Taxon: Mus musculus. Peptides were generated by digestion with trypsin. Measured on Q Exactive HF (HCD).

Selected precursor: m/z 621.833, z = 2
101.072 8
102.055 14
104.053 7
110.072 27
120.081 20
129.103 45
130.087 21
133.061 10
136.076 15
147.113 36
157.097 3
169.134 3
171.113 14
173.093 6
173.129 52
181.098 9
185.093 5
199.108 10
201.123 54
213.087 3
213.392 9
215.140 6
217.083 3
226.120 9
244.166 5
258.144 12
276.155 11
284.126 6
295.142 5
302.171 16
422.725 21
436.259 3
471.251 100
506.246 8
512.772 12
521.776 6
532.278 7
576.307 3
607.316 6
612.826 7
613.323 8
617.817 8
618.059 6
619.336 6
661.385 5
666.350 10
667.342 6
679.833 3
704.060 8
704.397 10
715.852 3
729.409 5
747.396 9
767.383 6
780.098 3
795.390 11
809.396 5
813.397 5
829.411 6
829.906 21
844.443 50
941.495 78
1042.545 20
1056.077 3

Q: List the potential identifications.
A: SLTPPQITEEK [99%]

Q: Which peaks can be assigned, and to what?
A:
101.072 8 imm(Q)
102.055 14 imm(E)
104.053 7 ?
110.072 27 ?
120.081 20 ?
129.103 45 y1-H2O
130.087 21 y1-NH3
133.061 10 ?
136.076 15 ?
147.113 36 y1
157.097 3 ?
169.134 3 ?
171.113 14 int(TP-CO)
173.093 6 ?
173.129 52 a2
181.098 9 int(TP-H2O)
185.093 5 ?
199.108 10 int(TP)
201.123 54 b2
213.087 3 ?
213.392 9 ?
215.140 6 int(LT)
217.083 3 ?
226.120 9 int(PQ)
244.166 5 ?
258.144 12 y2-H2O
276.155 11 y2
284.126 6 ?
295.142 5 ?
302.171 16 b3
422.725 21 y7++
436.259 3 int(PPQI)
471.251 100 y8++
506.246 8 y4
512.772 12 y9-H2O++
521.776 6 y9++
532.278 7 ?
576.307 3 ?
607.316 6 ?
612.826 7 prec-H2O++
613.323 8 prec-NH3++
617.817 8 ?
618.059 6 ?
619.336 6 y5
661.385 5 ?
666.350 10 int(PPQITE)
667.342 6 ?
679.833 3 ?
704.060 8 ?
704.397 10 ?
715.852 3 ?
729.409 5 ?
747.396 9 y6
767.383 6 ?
780.098 3 ?
795.390 11 ?
809.396 5 ?
813.397 5 ?
829.411 6 ?
829.906 21 ?
844.443 50 y7
941.495 78 y8
1042.545 20 y9
1056.077 3 ?

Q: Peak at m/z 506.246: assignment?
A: Identity of m/z 506.246: y4 - the last 4 residues (TEEK), charge 1+.

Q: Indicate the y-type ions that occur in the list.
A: y1, y2, y4, y5, y6, y7, y8 and y9.

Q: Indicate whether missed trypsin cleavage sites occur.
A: No missed cleavages.

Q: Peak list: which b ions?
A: b2 and b3.